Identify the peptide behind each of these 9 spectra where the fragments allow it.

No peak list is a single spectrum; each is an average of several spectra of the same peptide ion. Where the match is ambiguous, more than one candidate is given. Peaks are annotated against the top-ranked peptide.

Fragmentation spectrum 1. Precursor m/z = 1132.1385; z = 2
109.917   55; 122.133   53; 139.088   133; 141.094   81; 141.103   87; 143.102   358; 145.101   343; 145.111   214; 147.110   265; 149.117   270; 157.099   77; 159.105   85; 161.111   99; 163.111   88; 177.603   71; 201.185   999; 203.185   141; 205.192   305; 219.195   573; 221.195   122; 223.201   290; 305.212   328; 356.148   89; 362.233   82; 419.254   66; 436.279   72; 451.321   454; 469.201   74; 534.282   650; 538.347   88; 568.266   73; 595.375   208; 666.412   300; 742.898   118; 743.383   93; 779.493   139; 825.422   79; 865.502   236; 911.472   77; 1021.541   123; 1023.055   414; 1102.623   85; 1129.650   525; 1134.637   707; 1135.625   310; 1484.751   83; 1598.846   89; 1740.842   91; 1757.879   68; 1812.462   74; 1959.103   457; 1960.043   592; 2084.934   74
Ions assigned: [(451.321, "y_1 +K[iTRAQ8plex]"), (538.347, "y_2 +S"), (595.375, "y_3 +G"), (666.412, "y_4 +A"), (779.493, "y_5 +I"), (1134.637, "y_8 +PEE"), (865.502, "y_10++ +YK[iTRAQ8plex]"), (362.233, "b_1 +[iTRAQ8plex]-G"), (419.254, "b_2 +G"), (534.282, "b_3 +D"), (1129.650, "b_5 +YK[iTRAQ8plex]"), (742.898, "b_8++ +PEE"), (356.148, "PEE internal"), (305.212, "tag ion"), (1135.625, "y_8 isotope")]
Peptide: [iTRAQ8plex]-GGDYK[iTRAQ8plex]PEEIAGSK[iTRAQ8plex]
Confidence: secure, 99%
Bonds covered: 9 of 12

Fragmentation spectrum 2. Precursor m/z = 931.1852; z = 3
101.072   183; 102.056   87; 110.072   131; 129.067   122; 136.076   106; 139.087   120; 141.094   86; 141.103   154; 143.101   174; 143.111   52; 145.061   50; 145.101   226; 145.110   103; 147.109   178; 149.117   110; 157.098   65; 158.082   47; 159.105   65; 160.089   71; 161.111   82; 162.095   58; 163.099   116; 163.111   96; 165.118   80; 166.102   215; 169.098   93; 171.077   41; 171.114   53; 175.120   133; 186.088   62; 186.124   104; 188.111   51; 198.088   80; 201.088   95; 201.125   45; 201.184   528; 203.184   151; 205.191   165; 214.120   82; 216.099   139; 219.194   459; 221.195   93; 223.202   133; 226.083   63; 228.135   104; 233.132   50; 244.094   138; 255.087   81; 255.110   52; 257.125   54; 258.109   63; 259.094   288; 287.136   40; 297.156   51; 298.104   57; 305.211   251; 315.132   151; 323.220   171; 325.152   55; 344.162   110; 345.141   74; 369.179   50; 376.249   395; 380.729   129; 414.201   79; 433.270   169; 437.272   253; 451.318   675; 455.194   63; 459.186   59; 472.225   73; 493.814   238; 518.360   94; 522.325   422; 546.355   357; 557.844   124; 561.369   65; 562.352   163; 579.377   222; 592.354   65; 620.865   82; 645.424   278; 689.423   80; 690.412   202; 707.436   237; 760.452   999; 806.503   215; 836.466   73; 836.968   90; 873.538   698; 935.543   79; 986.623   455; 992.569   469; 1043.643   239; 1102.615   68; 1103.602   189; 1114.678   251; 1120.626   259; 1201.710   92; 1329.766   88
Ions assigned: [(451.318, "y_1 +K[iTRAQ8plex]"), (579.377, "y_2 +Q"), (707.436, "y_3 +Q"), (806.503, "y_4 +V"), (935.543, "y_5 +E"), (992.569, "y_6 +G"), (1120.626, "y_7 +Q"), (376.249, "b_1 +[iTRAQ8plex]-A"), (433.270, "b_2 +G"), (546.355, "b_3 +L"), (645.424, "b_4 +V"), (760.452, "b_5 +D"), (873.538, "b_6 +I"), (986.623, "b_7 +L"), (1043.643, "b_8 +G"), (1114.678, "b_9 +A"), (1201.710, "b_10 +S"), (1329.766, "b_12 +GA"), (561.369, "y_2-H2O"), (562.352, "y_2-NH3"), (689.423, "y_3-H2O"), (690.412, "y_3-NH3"), (1102.615, "y_7-H2O"), (1103.602, "y_7-NH3"), (518.360, "a_3"), (129.067, "GA internal"), (145.061, "SG internal"), (171.114, "GL internal"), (186.088, "QG internal"), (186.124, "NV-CO internal"), (198.088, "GAS-H2O internal"), (201.088, "AE internal"), (214.120, "NV internal"), (216.099, "GAS internal"), (226.083, "EN-H2O internal"), (228.135, "VQ internal"), (244.094, "EN internal"), (257.125, "QQ internal"), (258.109, "GAE internal"), (287.136, "ASGA internal"), (315.132, "AEN internal"), (345.141, "SGAE internal"), (414.201, "AENV internal"), (101.072, "immonium Q"), (102.056, "immonium E"), (305.211, "tag ion")]
Peptide: [iTRAQ8plex]-AGLVDILGASGAENVQGEVQQK[iTRAQ8plex]
Confidence: secure, 99%
Bonds covered: 18 of 21

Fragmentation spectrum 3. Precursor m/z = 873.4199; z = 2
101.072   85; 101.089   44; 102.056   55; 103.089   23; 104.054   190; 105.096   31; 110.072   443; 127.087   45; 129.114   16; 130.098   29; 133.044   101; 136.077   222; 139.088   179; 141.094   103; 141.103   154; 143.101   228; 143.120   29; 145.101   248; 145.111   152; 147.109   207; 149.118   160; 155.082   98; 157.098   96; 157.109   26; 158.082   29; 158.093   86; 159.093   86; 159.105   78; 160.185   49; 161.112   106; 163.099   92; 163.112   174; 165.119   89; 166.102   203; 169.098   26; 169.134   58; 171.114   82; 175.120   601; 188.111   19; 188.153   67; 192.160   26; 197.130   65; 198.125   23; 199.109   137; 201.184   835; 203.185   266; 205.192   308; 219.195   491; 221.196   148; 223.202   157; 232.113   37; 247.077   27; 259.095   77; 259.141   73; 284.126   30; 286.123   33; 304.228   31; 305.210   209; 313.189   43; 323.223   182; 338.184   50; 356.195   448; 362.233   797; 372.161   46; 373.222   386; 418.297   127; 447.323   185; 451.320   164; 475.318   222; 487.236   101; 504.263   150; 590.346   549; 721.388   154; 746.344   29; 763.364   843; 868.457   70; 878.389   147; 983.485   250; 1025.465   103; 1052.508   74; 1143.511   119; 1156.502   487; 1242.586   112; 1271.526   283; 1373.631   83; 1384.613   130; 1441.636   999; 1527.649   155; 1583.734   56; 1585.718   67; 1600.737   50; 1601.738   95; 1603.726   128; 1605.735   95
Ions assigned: [(175.120, "y_1 +R"), (373.222, "y_3 +PT"), (504.263, "y_4 +M"), (763.364, "y_6 +C[Carbamidomethyl]V"), (878.389, "y_7 +D"), (1025.465, "y_8 +F"), (1156.502, "y_9 +M"), (1271.526, "y_10 +D"), (1384.613, "y_11 +I"), (362.233, "b_1 +[iTRAQ8plex]-G"), (475.318, "b_2 +I"), (590.346, "b_3 +D"), (721.388, "b_4 +M"), (868.457, "b_5 +F"), (983.485, "b_6 +D"), (1143.511, "b_7 +C[Carbamidomethyl]"), (1242.586, "b_8 +V"), (1373.631, "b_9 +M"), (157.109, "y_1-H2O"), (158.093, "y_1-NH3"), (259.141, "y_2-NH3"), (356.195, "y_3-NH3"), (487.236, "y_4-NH3"), (746.344, "y_6-NH3"), (447.323, "a_2"), (171.114, "PT-CO internal"), (199.109, "PT internal"), (247.077, "DM internal"), (104.054, "immonium M"), (129.114, "immonium R"), (133.044, "immonium C(cam)"), (305.210, "tag ion")]
Peptide: [iTRAQ8plex]-GIDMFDC[Carbamidomethyl]VMPTR
Confidence: secure, 99%
Bonds covered: 10 of 11

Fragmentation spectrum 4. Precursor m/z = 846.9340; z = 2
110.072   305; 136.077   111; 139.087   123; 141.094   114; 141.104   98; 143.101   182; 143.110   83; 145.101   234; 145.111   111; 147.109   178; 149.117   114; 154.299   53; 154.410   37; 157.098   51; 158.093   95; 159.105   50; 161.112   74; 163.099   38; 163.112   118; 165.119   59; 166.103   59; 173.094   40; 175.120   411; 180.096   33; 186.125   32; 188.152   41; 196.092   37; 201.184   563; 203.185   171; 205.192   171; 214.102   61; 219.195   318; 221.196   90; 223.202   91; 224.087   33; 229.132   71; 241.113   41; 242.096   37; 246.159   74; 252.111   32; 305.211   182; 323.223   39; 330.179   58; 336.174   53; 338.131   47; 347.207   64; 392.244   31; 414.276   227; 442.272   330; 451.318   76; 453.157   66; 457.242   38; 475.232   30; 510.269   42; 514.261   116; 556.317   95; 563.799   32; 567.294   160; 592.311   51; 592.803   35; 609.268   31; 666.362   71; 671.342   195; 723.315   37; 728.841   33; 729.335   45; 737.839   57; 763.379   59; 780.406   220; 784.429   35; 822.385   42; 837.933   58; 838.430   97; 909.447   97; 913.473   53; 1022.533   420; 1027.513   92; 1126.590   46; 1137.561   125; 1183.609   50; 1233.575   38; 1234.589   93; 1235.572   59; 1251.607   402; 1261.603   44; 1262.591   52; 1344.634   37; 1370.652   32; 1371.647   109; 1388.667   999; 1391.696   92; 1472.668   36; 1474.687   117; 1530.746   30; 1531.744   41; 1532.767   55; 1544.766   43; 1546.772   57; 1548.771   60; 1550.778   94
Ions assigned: [(175.120, "y_1 +R"), (246.159, "y_2 +A"), (347.207, "y_3 +T"), (510.269, "y_4 +Y"), (567.294, "y_5 +G"), (666.362, "y_6 +V"), (780.406, "y_7 +N"), (909.447, "y_8 +E"), (1022.533, "y_9 +L"), (1137.561, "y_10 +D"), (1251.607, "y_11 +N"), (442.272, "b_1 +[iTRAQ8plex]-H"), (556.317, "b_2 +N"), (671.342, "b_3 +D"), (784.429, "b_4 +L"), (913.473, "b_5 +E"), (1027.513, "b_6 +N"), (514.261, "b_6++"), (1126.590, "b_7 +V"), (563.799, "b_7++"), (1183.609, "b_8 +G"), (592.311, "b_8++"), (158.093, "y_1-NH3"), (229.132, "y_2-NH3"), (330.179, "y_3-NH3"), (763.379, "y_7-NH3"), (1234.589, "y_11-NH3"), (414.276, "a_1"), (837.933, "precursor-H2O++"), (838.430, "precursor-NH3++"), (145.101, "TA-CO internal"), (157.098, "VG internal"), (173.094, "TA internal"), (110.072, "immonium H"), (136.077, "immonium Y"), (305.211, "tag ion"), (592.803, "b_8++ isotope"), (1235.572, "y_11-NH3 isotope")]
Peptide: [iTRAQ8plex]-HNDLENVGYTAR
Confidence: secure, 99%
Bonds covered: 11 of 11

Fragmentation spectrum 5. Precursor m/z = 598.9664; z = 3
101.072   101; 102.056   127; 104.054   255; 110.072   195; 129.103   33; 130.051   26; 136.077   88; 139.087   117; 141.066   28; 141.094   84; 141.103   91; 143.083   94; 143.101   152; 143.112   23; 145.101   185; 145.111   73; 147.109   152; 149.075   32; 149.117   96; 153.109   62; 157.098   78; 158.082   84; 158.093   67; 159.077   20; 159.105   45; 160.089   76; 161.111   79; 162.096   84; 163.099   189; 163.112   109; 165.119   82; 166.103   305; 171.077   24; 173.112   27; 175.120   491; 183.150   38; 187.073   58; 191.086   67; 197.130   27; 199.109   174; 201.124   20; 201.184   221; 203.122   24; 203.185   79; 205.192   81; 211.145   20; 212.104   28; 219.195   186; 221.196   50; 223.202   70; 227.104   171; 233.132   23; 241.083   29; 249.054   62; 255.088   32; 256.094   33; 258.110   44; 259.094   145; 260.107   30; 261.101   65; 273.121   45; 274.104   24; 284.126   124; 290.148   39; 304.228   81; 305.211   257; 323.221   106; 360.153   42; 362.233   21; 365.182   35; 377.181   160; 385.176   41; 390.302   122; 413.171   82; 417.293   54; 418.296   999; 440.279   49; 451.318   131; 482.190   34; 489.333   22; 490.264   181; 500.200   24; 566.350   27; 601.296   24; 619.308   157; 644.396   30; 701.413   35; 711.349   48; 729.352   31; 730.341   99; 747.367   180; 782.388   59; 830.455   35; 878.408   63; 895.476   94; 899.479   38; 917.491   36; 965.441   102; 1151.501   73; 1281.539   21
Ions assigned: [(175.120, "y_1 +R"), (290.148, "y_2 +D"), (377.181, "y_3 +S"), (490.264, "y_4 +L"), (619.308, "y_5 +E"), (747.367, "y_6 +Q"), (878.408, "y_7 +M"), (965.441, "y_8 +S"), (1151.501, "y_10 +GE"), (418.296, "b_1 +[iTRAQ8plex]-I"), (644.396, "b_3 +PE"), (701.413, "b_4 +G"), (830.455, "b_5 +E"), (917.491, "b_6 +S"), (158.093, "y_1-NH3"), (273.121, "y_2-NH3"), (360.153, "y_3-NH3"), (601.296, "y_5-H2O"), (729.352, "y_6-H2O"), (730.341, "y_6-NH3"), (365.182, "y_6-H2O++"), (899.479, "b_6-H2O"), (390.302, "a_1"), (256.094, "GES-H2O internal"), (274.104, "GES internal"), (284.126, "PEG internal"), (413.171, "PEGE internal"), (500.200, "PEGES internal"), (101.072, "immonium Q"), (102.056, "immonium E"), (104.054, "immonium M"), (305.211, "tag ion")]
Peptide: [iTRAQ8plex]-IPEGESMQELSDR
Confidence: secure, 99%
Bonds covered: 11 of 12

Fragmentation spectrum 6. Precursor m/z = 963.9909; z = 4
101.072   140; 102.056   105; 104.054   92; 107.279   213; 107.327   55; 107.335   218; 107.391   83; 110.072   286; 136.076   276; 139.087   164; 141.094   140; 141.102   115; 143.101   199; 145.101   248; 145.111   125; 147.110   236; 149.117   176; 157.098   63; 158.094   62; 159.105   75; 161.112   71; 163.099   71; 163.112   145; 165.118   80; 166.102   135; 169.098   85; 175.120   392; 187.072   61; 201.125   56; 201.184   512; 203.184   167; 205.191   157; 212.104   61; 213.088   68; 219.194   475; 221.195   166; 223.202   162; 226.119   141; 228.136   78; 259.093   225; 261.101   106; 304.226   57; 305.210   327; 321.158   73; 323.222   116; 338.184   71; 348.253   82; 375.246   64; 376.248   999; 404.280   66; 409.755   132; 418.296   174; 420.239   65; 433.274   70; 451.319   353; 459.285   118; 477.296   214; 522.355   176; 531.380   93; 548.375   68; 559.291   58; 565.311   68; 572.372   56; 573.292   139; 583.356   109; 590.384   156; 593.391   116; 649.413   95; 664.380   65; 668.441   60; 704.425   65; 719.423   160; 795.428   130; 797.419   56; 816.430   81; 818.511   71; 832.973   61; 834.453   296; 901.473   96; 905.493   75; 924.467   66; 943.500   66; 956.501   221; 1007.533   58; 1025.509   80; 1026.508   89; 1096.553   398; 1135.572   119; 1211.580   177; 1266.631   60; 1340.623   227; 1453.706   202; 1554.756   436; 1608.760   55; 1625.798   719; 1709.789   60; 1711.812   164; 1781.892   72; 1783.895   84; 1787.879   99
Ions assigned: [(175.120, "y_1 +R"), (573.292, "y_4 +FHN"), (418.296, "b_1 +[iTRAQ8plex]-I"), (531.380, "b_2 +L"), (668.441, "b_3 +H"), (583.356, "b_7++"), (158.094, "y_1-NH3"), (101.072, "immonium Q"), (102.056, "immonium E"), (110.072, "immonium H"), (305.210, "tag ion")]
Peptide: [iTRAQ8plex]-ILHIQQQLAGEQVALSDEVNQSEQTTN[Deamidated]FHNR
Confidence: uncertain, 40%
Close rivals: [iTRAQ8plex]-ILHIQQQLAGEQVALSDEVN[Deamidated]QSEQTTNFHNR - outside chance, 15%; none of these - uncertain, 45%
The peaks do not settle the modification site.

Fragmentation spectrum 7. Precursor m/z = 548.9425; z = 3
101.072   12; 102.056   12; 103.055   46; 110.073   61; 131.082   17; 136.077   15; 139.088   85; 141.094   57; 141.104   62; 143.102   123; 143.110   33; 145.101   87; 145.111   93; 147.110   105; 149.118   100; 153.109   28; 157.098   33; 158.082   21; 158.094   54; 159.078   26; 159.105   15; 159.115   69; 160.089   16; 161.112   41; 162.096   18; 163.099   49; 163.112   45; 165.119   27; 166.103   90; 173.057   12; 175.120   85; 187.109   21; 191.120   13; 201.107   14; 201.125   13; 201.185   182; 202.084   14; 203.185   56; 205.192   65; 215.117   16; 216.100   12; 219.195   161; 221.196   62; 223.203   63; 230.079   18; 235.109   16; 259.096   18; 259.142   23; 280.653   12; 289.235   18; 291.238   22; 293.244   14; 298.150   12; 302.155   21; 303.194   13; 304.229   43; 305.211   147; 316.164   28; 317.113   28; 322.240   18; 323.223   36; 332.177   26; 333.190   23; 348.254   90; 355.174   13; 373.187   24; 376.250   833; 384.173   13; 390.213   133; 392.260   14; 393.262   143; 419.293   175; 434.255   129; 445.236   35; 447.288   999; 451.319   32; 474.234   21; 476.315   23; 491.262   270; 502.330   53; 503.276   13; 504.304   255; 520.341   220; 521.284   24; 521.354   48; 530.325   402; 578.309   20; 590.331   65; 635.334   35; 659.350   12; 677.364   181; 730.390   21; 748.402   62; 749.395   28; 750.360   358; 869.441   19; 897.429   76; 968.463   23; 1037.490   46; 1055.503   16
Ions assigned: [(175.120, "y_1 +R"), (333.190, "y_3 +GT"), (390.213, "y_4 +G"), (491.262, "y_5 +T"), (590.331, "y_6 +V"), (677.364, "y_7 +S"), (748.402, "y_8 +A"), (434.255, "b_1 +[iTRAQ8plex]-E"), (521.284, "b_2 +S"), (578.309, "b_3 +G"), (635.334, "b_4 +G"), (750.360, "b_5 +D"), (897.429, "b_6 +F"), (968.463, "b_7 +A"), (1055.503, "b_8 +S"), (158.094, "y_1-NH3"), (259.142, "y_2-NH3"), (316.164, "y_3-NH3"), (373.187, "y_4-NH3"), (474.234, "y_5-NH3"), (659.350, "y_7-H2O"), (730.390, "y_8-H2O"), (503.276, "b_2-H2O"), (1037.490, "b_8-H2O"), (869.441, "a_6"), (202.084, "SGG internal"), (216.100, "TGG internal"), (230.079, "GGD internal"), (317.113, "SGGD internal"), (102.056, "immonium E"), (305.211, "tag ion"), (749.395, "y_8 isotope")]
Peptide: [iTRAQ8plex]-ESGGDFASVTGGTR
Confidence: secure, 99%
Bonds covered: 12 of 13

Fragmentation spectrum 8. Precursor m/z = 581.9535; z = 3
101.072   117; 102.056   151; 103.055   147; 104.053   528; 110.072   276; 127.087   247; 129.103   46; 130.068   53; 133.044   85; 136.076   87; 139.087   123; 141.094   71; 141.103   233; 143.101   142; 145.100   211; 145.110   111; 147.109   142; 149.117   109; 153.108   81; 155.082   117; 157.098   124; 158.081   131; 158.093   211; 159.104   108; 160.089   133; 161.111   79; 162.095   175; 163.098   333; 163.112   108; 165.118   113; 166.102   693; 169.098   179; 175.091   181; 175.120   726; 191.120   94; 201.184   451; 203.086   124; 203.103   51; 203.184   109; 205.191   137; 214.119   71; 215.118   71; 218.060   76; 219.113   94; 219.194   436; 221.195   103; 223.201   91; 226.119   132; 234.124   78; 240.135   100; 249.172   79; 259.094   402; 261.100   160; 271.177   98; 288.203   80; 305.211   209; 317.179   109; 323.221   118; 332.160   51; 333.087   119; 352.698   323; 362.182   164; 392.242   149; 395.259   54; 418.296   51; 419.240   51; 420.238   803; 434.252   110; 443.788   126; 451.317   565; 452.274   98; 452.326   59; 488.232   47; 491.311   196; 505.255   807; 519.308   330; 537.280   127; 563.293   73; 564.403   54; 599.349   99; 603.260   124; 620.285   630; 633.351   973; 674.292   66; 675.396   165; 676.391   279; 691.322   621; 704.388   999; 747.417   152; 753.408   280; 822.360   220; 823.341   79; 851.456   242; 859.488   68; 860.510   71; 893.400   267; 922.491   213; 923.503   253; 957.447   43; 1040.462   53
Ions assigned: [(175.120, "y_1 +R"), (288.203, "y_2 +I"), (505.255, "y_4 +GC[Carbamidomethyl]"), (620.285, "y_5 +N[Deamidated]"), (691.322, "y_6 +A"), (822.360, "y_7 +M"), (893.400, "y_8 +A"), (1040.462, "y_9 +F"), (420.238, "b_1 +[iTRAQ8plex]-D"), (519.308, "b_2 +V"), (633.351, "b_3 +N"), (704.388, "b_4 +A"), (851.456, "b_5 +F"), (922.491, "b_6 +A"), (158.093, "y_1-NH3"), (271.177, "y_2-NH3"), (488.232, "y_4-NH3"), (603.260, "y_5-NH3"), (674.292, "y_6-NH3"), (392.242, "a_1"), (491.311, "a_2"), (676.391, "a_4"), (175.091, "AM-CO internal"), (191.120, "AF-CO internal"), (203.086, "AM internal"), (214.119, "VN internal"), (218.060, "GC[Carbamidomethyl] internal"), (219.113, "AF internal"), (333.087, "N[Deamidated]GC[Carbamidomethyl] internal"), (104.053, "immonium M"), (133.044, "immonium C(cam)"), (305.211, "tag ion")]
Peptide: [iTRAQ8plex]-DVNAFAMAN[Deamidated]GC[Carbamidomethyl]IR
Confidence: secure, 99%
Bonds covered: 11 of 12

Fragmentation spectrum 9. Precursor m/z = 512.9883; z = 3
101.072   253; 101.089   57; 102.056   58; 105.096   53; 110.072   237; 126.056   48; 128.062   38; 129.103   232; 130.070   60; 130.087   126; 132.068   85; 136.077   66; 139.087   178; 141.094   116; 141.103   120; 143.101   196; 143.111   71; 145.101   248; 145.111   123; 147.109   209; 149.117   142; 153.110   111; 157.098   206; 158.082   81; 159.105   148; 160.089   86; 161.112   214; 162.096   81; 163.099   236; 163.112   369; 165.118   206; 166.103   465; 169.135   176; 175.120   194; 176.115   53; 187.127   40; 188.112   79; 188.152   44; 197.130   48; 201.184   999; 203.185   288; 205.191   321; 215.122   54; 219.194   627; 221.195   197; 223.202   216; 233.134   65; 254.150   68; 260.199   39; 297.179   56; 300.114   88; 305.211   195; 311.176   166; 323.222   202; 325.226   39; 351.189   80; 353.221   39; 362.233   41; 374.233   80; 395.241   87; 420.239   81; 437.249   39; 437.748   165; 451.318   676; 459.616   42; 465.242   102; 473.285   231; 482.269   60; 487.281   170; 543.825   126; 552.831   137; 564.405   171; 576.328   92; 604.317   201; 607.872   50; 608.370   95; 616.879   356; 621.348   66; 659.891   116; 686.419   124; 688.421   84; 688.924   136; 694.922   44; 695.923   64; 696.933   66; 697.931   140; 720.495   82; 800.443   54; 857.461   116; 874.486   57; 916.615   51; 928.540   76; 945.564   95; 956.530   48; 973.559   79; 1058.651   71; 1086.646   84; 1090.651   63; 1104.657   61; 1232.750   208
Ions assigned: [(451.318, "y_1 +K[iTRAQ8plex]"), (564.405, "y_2 +L"), (720.495, "y_4 +GV"), (916.615, "y_6 +PV"), (465.242, "b_1 +[iTRAQ8plex]-C[Carbamidomethyl]"), (621.348, "b_2 +R"), (311.176, "b_2++"), (874.486, "b_5 +PVG"), (437.748, "b_5++"), (973.559, "b_6 +V"), (487.281, "b_6++"), (1086.646, "b_7 +L"), (543.825, "b_7++"), (604.317, "b_2-NH3"), (351.189, "b_3-NH3++"), (800.443, "b_4-NH3"), (857.461, "b_5-NH3"), (956.530, "b_6-NH3"), (437.249, "a_1"), (945.564, "a_6"), (1058.651, "a_7"), (305.211, "tag ion")]
Peptide: [iTRAQ8plex]-C[Carbamidomethyl]RPVGVLK[iTRAQ8plex]
Confidence: secure, 99%
Bonds covered: 6 of 7

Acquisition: Sampled organism(s): Escherichia coli. Method used for fragmentation: HCD.